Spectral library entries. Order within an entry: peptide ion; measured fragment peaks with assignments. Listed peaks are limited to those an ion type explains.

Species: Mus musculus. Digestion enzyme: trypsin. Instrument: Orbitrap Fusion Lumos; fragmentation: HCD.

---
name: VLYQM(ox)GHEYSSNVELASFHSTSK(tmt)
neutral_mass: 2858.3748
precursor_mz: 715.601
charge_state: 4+
mz: [120.081, 136.076, 185.165, 195.088, 213.160, 225.098, 230.170, 285.135, 292.129, 324.130, 372.167, 376.276, 385.722, 394.727, 463.308, 511.777, 547.296, 564.355, 603.838, 633.377, 651.387, 659.354, 668.359, 770.435, 788.446, 935.513, 1022.545, 1093.582, 1206.665, 1335.710]
relInt: [6, 31, 50, 4, 16, 4, 11, 6, 8, 5, 5, 15, 10, 23, 21, 5, 8, 41, 9, 9, 100, 4, 6, 6, 46, 15, 24, 17, 8, 6]
assignment: ["immonium F", "immonium Y", "a(2)", "int GH", "b(2)", "int HS", "whole tag", "int FH", "int YQ", "int GHE", "int SFH", "y(1)", "y(5)-H2O++", "y(5)++", "y(2)", "y(7)++", "y(8)++", "y(3)", "y(9)++", "y(4)-H2O", "y(4)", "y(10)-H2O++", "y(10)++", "y(5)-H2O", "y(5)", "y(6)", "y(7)", "y(8)", "y(9)", "y(10)"]
Match probability: 0.95

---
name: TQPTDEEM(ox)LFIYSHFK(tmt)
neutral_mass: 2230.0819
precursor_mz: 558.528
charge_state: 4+
mz: [120.081, 136.076, 212.103, 225.098, 230.113, 230.170, 233.165, 261.160, 296.124, 314.135, 330.705, 374.221, 376.276, 443.177, 455.753, 512.295, 523.344, 572.220, 585.830, 655.257, 660.403, 719.255, 747.435, 910.498, 1023.583, 1170.651]
relInt: [51, 40, 9, 10, 30, 28, 20, 17, 9, 14, 36, 16, 96, 14, 18, 13, 100, 12, 13, 8, 35, 9, 51, 54, 18, 11]
assignment: ["immonium F", "immonium Y", "b(2)-H2O", "int SH", "b(2)", "whole tag", "int LF-CO", "int LF", "int PTD-H2O", "int PTD", "y(3)++", "y(4)++", "y(1)", "int PTDE", "y(5)++", "y(6)++", "y(2)", "int PTDEE", "y(7)++", "b(6)-NH3", "y(3)", "int PTDEEM(ox)", "y(4)", "y(5)", "y(6)", "y(7)"]
Match probability: 0.95

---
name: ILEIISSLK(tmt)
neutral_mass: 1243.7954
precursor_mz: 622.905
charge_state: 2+
mz: [173.128, 199.181, 201.123, 215.139, 225.123, 227.175, 230.170, 243.134, 296.197, 314.208, 328.223, 338.208, 356.218, 376.276, 441.307, 443.250, 469.302, 489.360, 558.382, 576.392, 645.414, 663.424, 758.497, 776.508, 889.592, 1000.624, 1018.634]
relInt: [1, 44, 2, 13, 2, 51, 15, 24, 2, 1, 3, 3, 48, 35, 5, 1, 6, 21, 2, 33, 5, 100, 4, 60, 16, 2, 12]
assignment: ["int IS-CO", "a(2)", "int IS", "int LE-CO", "int LE-H2O", "b(2)", "whole tag", "int LE", "int IIS-H2O", "int IIS", "a(3)", "b(3)-H2O", "b(3)", "y(1)", "a(4)", "int EIIS", "b(4)", "y(2)", "y(3)-H2O", "y(3)", "y(4)-H2O", "y(4)", "y(5)-H2O", "y(5)", "y(6)", "y(7)-H2O", "y(7)"]
Match probability: 0.99

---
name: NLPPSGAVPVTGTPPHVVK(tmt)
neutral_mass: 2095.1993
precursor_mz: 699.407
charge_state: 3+
mz: [200.139, 216.098, 228.134, 230.170, 235.119, 242.113, 313.151, 325.187, 356.239, 376.276, 404.766, 410.203, 412.219, 453.292, 475.344, 481.277, 509.272, 574.413, 680.912, 681.412, 711.471, 808.524, 905.577, 1164.695, 1360.814]
relInt: [53, 14, 13, 23, 18, 24, 63, 18, 40, 69, 22, 49, 24, 91, 100, 43, 80, 75, 29, 39, 48, 71, 78, 13, 23]
assignment: ["a(2)", "int SGA", "b(2)", "whole tag", "int PH", "int PSG", "int PSGA", "b(3)", "y(4)++", "y(1)", "y(5)++", "int PPSGA", "int PSGAV", "y(6)++", "y(2)", "a(5)", "b(5)", "y(3)", "y(11)++", "y(11)++ isotope", "y(4)", "y(5)", "y(6)", "y(9)", "y(11)"]
Match probability: 0.99